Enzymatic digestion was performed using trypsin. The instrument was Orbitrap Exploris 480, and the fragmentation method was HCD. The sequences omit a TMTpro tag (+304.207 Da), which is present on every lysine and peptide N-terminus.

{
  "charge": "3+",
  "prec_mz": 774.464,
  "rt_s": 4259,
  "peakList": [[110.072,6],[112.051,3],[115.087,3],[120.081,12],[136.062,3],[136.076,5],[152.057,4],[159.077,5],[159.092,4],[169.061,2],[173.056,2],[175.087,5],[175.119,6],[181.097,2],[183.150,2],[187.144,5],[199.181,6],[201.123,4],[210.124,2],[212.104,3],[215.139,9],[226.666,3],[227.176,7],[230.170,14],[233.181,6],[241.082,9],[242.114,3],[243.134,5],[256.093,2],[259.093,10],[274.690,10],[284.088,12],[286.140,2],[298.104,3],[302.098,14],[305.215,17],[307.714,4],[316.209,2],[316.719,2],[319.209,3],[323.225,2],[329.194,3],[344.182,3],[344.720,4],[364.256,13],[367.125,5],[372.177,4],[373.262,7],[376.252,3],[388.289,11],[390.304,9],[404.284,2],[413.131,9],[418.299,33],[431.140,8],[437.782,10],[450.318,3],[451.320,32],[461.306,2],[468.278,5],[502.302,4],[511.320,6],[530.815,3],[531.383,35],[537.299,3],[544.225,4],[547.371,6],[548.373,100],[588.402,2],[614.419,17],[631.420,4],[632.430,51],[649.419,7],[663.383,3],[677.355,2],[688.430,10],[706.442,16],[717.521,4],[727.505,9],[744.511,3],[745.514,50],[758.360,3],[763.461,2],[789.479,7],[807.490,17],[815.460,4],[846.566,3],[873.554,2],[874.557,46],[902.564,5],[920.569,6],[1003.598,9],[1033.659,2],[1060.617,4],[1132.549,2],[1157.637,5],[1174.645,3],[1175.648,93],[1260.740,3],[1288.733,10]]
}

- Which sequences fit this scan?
  IITLEEGDIILTGTPK (confidence 0.99)

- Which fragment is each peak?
  m/z 159.077: internal TG
m/z 173.056: internal GD
m/z 187.144: internal IT-CO
m/z 199.181: internal II-CO
m/z 215.139: internal IT
m/z 227.176: internal II
m/z 241.082: internal EE-H2O
m/z 243.134: internal LE
m/z 259.093: internal EE
m/z 274.690: y2^2
m/z 284.088: internal EGD-H2O
m/z 286.140: internal GDI
m/z 302.098: internal EGD
m/z 305.215: whole tag
m/z 316.209: y3-H2O^2
m/z 344.182: internal TLE
m/z 344.720: y4-H2O^2
m/z 372.177: internal LEE
m/z 390.304: a1
m/z 418.299: b1
m/z 431.140: internal EEGD
m/z 451.320: y1
m/z 531.383: b2
m/z 548.373: y2
m/z 614.419: b3-H2O
m/z 632.430: b3
m/z 649.419: y3
m/z 688.430: y4-H2O
m/z 706.442: y4
m/z 717.521: a4
m/z 727.505: b4-H2O
m/z 745.514: b4
m/z 789.479: y5-H2O
m/z 807.490: y5
m/z 846.566: a5
m/z 874.557: b5
m/z 902.564: y6-H2O
m/z 920.569: y6
m/z 1003.598: b6
m/z 1033.659: y7
m/z 1060.617: b7
m/z 1157.637: b8-H2O
m/z 1175.648: b8
m/z 1260.740: a9
m/z 1288.733: b9

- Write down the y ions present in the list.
  y1, y2, y3, y4, y5, y6 and y7.